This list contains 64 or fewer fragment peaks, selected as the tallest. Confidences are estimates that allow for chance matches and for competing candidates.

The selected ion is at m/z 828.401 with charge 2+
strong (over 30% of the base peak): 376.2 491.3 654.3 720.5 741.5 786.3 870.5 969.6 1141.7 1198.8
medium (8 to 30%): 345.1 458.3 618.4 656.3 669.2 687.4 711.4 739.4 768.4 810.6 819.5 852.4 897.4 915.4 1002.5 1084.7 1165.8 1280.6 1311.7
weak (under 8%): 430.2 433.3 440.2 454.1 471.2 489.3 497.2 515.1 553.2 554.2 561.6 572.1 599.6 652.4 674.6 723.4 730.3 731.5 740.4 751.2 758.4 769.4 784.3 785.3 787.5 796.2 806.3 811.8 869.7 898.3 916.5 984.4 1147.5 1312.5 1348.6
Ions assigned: 376.2 y1+ +K(tmt), 491.3 y2+ +D, 654.3 y3+ +Y, 741.5 y4+ +S, 870.5 y5+ +E, 969.6 y6+ +V, 1084.7 y7+ +D, 1141.7 y8+ +G, 1198.8 y9+ +G, 1311.7 y10+ +L, 656.3 y10++, 720.5 y11++ +Q, 345.1 b3+ +SEQ, 458.3 b4+ +L, 515.1 b5+ +G, 687.4 b7+ +GD, 786.3 b8+ +V, 915.4 b9+ +E, 1002.5 b10+ +S, 1280.6 b12+ +YD, 723.4 y4-H2O+, 852.4 y5-H2O+, 711.4 y11-H2O++, 440.2 b4-H2O+, 497.2 b5-H2O+, 669.2 b7-H2O+, 768.4 b8-H2O+, 897.4 b9-H2O+, 984.4 b10-H2O+, 1147.5 b11-H2O+, 430.2 a4+, 758.4 a8+, 819.5 precursor-H2O++, 787.5 b8+ isotope, 916.5 b9+ isotope, 1312.5 y10+ isotope
Proposed sequence: SEQLGGDVESYDK(tmt)
Confidence: 0.99
Modified residues: a TMT 6/10/11-plex tag on K13
Monoisotopic mass: 1654.7889 Da
Explained intensity: 82%
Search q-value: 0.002
Protein match: Mucin-5B (MUC5B, Q9HC84)
Position in protein: 1520-1532
Protein's organism: Homo sapiens
Precursor neutral mass: 1654.787 Da
Residues the ladder does not order: S1-E2

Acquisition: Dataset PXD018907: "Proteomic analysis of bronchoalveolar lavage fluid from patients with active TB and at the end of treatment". The biological source of the sample is Homo sapiens. Digestion: trypsin. Instrument = Orbitrap Fusion Lumos; fragmentation = CID. The fragment scans are low resolution (about ±0.5 m/z).